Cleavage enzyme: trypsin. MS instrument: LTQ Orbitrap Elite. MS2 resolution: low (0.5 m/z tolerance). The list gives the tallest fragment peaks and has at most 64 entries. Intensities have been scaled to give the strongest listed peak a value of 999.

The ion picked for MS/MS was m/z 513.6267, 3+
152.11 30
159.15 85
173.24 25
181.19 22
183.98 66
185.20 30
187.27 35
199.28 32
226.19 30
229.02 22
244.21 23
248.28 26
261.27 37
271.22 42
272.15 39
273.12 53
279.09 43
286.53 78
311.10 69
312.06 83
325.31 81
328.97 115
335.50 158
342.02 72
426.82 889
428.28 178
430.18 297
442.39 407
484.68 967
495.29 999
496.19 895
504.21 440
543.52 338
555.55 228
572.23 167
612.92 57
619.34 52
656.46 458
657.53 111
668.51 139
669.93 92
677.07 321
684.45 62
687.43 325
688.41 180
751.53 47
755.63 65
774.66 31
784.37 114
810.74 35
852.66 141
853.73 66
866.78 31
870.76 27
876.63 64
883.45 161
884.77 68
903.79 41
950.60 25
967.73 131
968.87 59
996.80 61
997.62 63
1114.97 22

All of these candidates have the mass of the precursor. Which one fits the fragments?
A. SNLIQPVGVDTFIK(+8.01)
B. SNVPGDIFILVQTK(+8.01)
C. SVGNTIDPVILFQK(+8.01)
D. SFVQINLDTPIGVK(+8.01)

C fits best.

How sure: 99%
Peak identities:
a2 159.15
b2 187.27
b3-H2O 226.19
b3 244.21
y5²⁺ 328.97
b7-H2O²⁺ 335.50
y7²⁺ 426.82
y3 430.18
b9²⁺ 442.39
y8²⁺ 484.68
y4 543.52
b11²⁺ 555.55
b6 572.23
y5 656.46
y5 iso1 657.53
y12²⁺ 677.07
b7 687.43
b7 iso1 688.41
y6 755.63
b8 784.37
y7 852.66
y7 iso1 853.73
b9 883.45
y8 967.73
y8 iso1 968.87